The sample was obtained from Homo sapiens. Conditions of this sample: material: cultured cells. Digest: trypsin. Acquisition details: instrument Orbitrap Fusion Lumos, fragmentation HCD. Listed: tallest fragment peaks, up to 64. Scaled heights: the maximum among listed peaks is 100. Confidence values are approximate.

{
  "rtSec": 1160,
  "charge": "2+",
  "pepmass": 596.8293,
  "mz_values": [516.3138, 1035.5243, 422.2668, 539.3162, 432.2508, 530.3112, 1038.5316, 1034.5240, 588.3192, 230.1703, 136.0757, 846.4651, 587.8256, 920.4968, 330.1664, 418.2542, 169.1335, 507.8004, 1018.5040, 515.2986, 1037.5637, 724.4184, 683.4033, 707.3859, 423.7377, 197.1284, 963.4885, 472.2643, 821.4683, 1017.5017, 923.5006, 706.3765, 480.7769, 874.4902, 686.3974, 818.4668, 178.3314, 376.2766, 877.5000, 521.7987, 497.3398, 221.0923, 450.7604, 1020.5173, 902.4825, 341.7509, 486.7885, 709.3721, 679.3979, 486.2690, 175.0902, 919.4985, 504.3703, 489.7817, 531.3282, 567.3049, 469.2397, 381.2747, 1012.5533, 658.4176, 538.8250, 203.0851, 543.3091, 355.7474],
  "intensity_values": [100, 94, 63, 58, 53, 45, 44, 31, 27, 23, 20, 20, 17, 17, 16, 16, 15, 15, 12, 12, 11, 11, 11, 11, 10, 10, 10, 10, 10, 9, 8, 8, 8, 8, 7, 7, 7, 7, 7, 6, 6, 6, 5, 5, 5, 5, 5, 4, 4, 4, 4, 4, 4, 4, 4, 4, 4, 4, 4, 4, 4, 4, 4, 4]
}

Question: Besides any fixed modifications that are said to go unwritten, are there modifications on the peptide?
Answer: Yes. To be listed: a TMT 6/10/11-plex tag on K4.

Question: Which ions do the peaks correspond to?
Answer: 330.17 y3, 486.27 y4, 422.27 y5²⁺, 486.79 y6²⁺, 515.30 y7²⁺, 221.09 b2, 432.25 b5²⁺, 480.78 b6²⁺, 530.31 b7²⁺, 469.24 y4-NH3, 846.47 b5-NH3, 423.74 b5-NH3²⁺, 472.26 b6-NH3²⁺, 521.80 b7-NH3²⁺, 587.83 prec-H2O²⁺, 588.32 prec-NH3²⁺, 136.08 Imm-Y, 230.17 whole tag

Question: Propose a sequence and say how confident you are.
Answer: YGEK(tmt)RPVD
Assignment confidence: 0.99

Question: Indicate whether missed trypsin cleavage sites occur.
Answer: The peptide has 1, after K4.

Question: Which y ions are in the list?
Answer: y3, y4, y5, y6 and y7.

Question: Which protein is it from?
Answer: Ubiquitin-conjugating enzyme E2 L3 (UBE2L3, P68036), residues 147 to 154 (not unique: other genes encoding it, 1).